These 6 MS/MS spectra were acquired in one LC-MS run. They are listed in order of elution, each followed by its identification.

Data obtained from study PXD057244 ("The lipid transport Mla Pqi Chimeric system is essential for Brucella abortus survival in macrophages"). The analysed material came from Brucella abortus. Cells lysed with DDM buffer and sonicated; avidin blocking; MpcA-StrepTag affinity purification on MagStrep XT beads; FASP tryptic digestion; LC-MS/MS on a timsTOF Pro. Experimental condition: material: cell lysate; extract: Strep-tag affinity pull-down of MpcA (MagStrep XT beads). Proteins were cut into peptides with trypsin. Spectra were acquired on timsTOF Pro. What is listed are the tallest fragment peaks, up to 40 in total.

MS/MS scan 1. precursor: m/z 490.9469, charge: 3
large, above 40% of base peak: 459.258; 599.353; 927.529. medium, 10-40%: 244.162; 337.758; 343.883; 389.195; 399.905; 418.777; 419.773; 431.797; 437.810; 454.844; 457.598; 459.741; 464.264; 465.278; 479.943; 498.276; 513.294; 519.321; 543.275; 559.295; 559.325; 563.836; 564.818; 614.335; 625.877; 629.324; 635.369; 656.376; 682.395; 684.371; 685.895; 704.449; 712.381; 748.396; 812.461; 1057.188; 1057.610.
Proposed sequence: TTAAAKPAATKSGAPK (confidence 0.90)
Chemical formula: C63H111N19O21
Mass error: -0.9 ppm
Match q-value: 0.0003
From protein: ATP synthase subunit beta (atpD, Q57B88)
Location: 30-45
Fragment ions: 244.162 [y2] | 399.905 [y13^3+] | 459.258 [y5] | 464.264 [y10^2+] | 498.276 [b11-NH3^2+] | 563.836 [y12^2+] | 599.353 [y13^2+] | 614.335 [b14^2+] | 625.877 [y14-H2O^2+] | 812.461 [y9-H2O] | 927.529 [y10]

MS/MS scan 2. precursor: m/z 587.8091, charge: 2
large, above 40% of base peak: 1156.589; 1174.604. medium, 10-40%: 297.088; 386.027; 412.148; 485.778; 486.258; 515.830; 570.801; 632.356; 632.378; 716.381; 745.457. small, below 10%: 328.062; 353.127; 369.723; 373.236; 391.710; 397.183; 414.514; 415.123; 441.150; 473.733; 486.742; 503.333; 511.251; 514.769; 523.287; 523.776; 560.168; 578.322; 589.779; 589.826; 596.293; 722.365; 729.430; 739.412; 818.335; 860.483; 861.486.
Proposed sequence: EGQDIETVRK (confidence 0.99)
Chemical formula: C48H83N15O19
Mass error: +4.0 ppm
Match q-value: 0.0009
From protein: Stress-response A/B barrel domain-containing protein (BruAb1_0180, Q57FJ3)
Location: 12-21
Fragment ions: 373.236 [y6^2+] | 412.148 [b4-H2O] | 485.778 [y8-H2O^2+] | 486.258 [y8-NH3^2+] | 503.333 [y4] | 514.769 [y9-NH3^2+] | 523.287 [y9^2+] | 632.378 [y5] | 745.457 [y6] | 860.483 [y7] | 1174.604 [prec]

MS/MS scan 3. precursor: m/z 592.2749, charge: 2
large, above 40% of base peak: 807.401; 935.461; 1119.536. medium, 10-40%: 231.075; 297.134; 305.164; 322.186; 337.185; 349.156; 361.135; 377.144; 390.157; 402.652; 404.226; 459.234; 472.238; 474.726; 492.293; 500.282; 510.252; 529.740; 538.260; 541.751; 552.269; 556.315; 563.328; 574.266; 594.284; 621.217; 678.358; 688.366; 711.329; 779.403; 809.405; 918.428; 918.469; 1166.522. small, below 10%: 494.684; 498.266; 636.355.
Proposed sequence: TM(+15.99)QEDAAVFR (confidence 0.99)
Chemical formula: C49H78N14O18S
Mass error: +1.1 ppm
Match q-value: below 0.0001
From protein: Succinate dehydrogenase flavoprotein subunit (sdhA, Q57AZ4)
Location: 480-489
Fragment ions: 305.164 [y2-NH3] | 322.186 [y2] | 349.156 [a3] | 377.144 [b3] | 404.226 [y3-NH3] | 459.234 [y8-H2O^2+] | 492.293 [y4] | 541.751 [y9^2+] | 563.328 [y5] | 621.217 [b5] | 678.358 [y6] | 807.401 [y7] | 918.428 [y8-NH3] | 935.461 [y8]

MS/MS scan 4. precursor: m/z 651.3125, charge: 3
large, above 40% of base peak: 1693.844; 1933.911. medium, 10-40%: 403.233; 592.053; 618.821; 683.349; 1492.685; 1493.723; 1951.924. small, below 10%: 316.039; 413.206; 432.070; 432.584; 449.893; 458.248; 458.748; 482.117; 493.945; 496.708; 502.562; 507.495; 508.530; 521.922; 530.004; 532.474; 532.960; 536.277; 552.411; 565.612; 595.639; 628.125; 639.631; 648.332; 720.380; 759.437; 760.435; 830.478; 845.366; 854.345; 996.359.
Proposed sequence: EESIEEMHHADKLIDR (confidence 0.90)
Chemical formula: C81H130N24O30S
Mass error: +2.6 ppm
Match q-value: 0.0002
From protein: Bacterioferritin (bfr, F8WJU0)
Location: 46-61
Fragment ions: 403.233 [y3] | 536.277 [y13^3+] | 759.437 [y6] | 830.478 [y7] | 1493.723 [y12] | 1693.844 [y14] | 1951.924 [prec]

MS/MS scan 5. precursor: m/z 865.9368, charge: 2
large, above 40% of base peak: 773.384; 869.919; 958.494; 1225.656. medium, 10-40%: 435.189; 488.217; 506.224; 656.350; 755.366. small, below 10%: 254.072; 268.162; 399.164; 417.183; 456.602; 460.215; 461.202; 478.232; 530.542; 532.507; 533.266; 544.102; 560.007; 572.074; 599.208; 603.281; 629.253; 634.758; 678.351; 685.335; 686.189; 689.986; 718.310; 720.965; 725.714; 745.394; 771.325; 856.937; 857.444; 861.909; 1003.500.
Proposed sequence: FTADAPGIPGGLTAEGTR (confidence 0.90)
Chemical formula: C75H119N21O26
Mass error: -2.6 ppm
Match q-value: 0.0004
From protein: Glycerophosphoryl diester phosphodiesterase family protein (BruAb1_1172, Q57CX3)
Location: 155-172
Fragment ions: 417.183 [b4-H2O] | 435.189 [b4] | 478.232 [a5] | 488.217 [b5-H2O] | 506.224 [b5] | 533.266 [y5] | 603.281 [b6] | 745.394 [a8] | 755.366 [b8-H2O] | 773.384 [b8] | 856.937 [prec-H2O^2+] | 857.444 [prec-H2O^2+ 13C] | 958.494 [y10] | 1225.656 [y13]

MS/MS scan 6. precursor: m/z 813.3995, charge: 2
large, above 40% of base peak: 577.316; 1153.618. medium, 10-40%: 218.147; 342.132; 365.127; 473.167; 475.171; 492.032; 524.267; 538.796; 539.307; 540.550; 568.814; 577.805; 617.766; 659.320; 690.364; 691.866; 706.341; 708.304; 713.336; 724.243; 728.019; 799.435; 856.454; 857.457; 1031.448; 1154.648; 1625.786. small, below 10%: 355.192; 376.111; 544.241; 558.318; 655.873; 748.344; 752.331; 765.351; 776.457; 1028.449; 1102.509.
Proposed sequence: MDPEPSLGPVIDEAR (confidence 0.90)
Chemical formula: C69H112N18O25S
Mass error: +4.8 ppm
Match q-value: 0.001
From protein: Metallo-beta-lactamase family protein (BruAb1_0831, Q57DT6)
Location: 171-185
Fragment ions: 342.132 [int(DPE)] | 473.167 [b4] | 577.316 [y11^2+] | 690.364 [y13^2+] | 752.331 [b7-H2O] | 799.435 [y7] | 856.454 [y8] | 857.457 [y8 13C] | 1153.618 [y11] | 1625.786 [prec]